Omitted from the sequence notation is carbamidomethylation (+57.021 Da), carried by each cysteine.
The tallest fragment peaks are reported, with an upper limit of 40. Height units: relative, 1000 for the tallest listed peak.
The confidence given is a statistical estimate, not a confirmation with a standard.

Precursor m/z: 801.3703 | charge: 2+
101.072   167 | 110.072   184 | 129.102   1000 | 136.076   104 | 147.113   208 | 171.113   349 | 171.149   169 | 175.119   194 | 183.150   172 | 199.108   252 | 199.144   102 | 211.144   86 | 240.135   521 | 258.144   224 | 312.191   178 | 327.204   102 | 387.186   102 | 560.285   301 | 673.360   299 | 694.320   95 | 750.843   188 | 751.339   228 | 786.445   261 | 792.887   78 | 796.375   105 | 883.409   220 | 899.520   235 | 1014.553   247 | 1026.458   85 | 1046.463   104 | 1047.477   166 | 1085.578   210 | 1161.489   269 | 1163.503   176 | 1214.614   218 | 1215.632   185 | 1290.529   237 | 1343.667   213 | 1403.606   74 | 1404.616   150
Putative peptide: TPLEDYSGECFRK
Confidence: very high
Theoretical neutral mass: 1600.7192 Da; Intensity explained: 42%; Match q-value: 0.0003; Organism: Homo sapiens; Observed mass: 1600.726 Da; Residues whose order the peaks leave open: G8-R12
Peak annotations: 129.102 (y1-H2O), 136.076 (imm Y), 147.113 (y1), 171.113 (a2), 199.108 (b2), 312.191 (b3), 750.843 (y12++), 751.339 (y12++ 13C), 796.375 (y6), 883.409 (y7), 1046.463 (y8), 1161.489 (y9), 1290.529 (y10), 1403.606 (y11)
Another precursor seems to contribute: EKEEADLLLEQQR [z=2] - 175.119 (y1), 258.144 (b2), 387.186 (b3), 673.360 (y5), 786.445 (y6), 1014.553 (y8), 1343.667 (y11)

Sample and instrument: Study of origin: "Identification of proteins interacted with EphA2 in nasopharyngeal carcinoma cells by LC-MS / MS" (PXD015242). The sample was obtained from Homo sapiens. Sample conditions: strain: 5-8F nasopharyngeal carcinoma cell line; material: cell lysate; health: nasopharyngeal carcinoma; extract: anti-EphA2 co-immunoprecipitate, SDS-PAGE in-gel tryptic digest. The proteins had been digested by trypsin. Setup: Q Exactive, HCD.